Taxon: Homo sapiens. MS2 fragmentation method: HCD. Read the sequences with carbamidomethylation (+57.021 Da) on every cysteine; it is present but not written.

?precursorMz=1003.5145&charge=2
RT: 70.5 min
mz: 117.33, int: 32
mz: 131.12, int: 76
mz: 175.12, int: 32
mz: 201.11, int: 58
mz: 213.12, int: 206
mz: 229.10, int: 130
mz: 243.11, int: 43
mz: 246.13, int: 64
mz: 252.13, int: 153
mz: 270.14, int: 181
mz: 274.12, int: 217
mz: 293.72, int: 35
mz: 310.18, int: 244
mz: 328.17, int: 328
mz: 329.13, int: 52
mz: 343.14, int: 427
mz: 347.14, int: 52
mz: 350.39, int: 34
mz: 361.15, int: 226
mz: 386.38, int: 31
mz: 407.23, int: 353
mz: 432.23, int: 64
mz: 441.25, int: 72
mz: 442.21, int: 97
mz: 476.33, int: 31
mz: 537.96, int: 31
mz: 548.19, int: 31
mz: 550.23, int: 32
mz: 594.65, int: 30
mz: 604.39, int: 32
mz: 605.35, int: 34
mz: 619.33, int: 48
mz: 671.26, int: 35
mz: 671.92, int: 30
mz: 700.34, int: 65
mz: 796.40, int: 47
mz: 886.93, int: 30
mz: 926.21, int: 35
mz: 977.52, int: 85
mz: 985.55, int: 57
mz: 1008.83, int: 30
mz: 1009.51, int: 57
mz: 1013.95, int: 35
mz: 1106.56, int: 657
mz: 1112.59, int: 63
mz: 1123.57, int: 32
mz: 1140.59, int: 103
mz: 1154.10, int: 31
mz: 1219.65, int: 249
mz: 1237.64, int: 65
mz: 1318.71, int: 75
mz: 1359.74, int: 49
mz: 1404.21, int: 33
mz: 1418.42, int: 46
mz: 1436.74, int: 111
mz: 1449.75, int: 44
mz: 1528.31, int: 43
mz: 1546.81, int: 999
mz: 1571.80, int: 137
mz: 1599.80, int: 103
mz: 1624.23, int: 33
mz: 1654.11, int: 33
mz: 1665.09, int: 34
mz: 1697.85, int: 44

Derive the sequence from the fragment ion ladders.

The precursor sits at m/z 1003.5145 with charge 2+, so the neutral mass is 2005.014 Da.

Reading the y ions from the C-terminus, with water plus a proton (19.018) as the start:
y2 213.12: +194.10 = a gap consistent with P + P
y3 310.18: +97.06 = P
y4 407.23: +97.05 = P
y(n) 1009.51: +602.28 = a gap, not read here
y(n) 1106.56: +97.05 = P
y(n) 1219.65: +113.09 = L/I
y(n) 1318.71: +99.06 = V
y(n) 1449.75: +131.04 = M
y(n) 1546.81: +97.06 = P
How far from the last y ion to MH+? 459.21 = a gap, not read here

b series, read from the N-terminus, starting from a proton (1.007):
b2 274.12: +273.11 = a gap (could be C(+57.02) + L/I, or S + W, in either order)
b3 361.15: +87.03 = S
b(n) 1436.74: +1075.59 = a gap, not read here
b(n) 1599.80: +163.06 = Y

From b 361.15, y 1546.81 and the neutral mass: 99.07 = V
From b 1436.74, y 1009.51 and the neutral mass: 439.22 = a gap, not read here

So far the sequence reads <gap 273.11>SVPMVLP<gap 439.22>YPP<gap 194.10>, with masses in place of the unread parts. Any L could be I.

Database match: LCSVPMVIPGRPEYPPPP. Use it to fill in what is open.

LC(+57.02) accounts for the 273.11 gap (calc. 273.115).
GRPE accounts for the 439.22 gap (calc. 439.218).
PP accounts for the 194.10 gap (calc. 194.106).
Calculated mass 2005.017 Da; observed 2005.014 Da.

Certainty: 99%
Fragment ions: 213.12 (y2 +PP), 310.18 (y3 +P), 407.23 (y4 +P), 1009.51 (y9), 1106.56 (y10 +P), 1219.65 (y11 +I), 1318.71 (y12 +V), 1449.75 (y13 +M), 1546.81 (y14 +P), 274.12 (b2 +LC), 361.15 (b3 +S), 1436.74 (b13), 1599.80 (b14 +Y), 343.14 (b3-H2O), 442.21 (b4-H2O), 246.13 (a2), 1571.80 (a14), 201.11 (PM-CO internal), 229.10 (PM internal), 328.17 (VPM internal), 329.13 (CSV-H2O internal), 347.14 (CSV internal), 441.25 (PMVI internal), 700.34 (PGRPEY internal)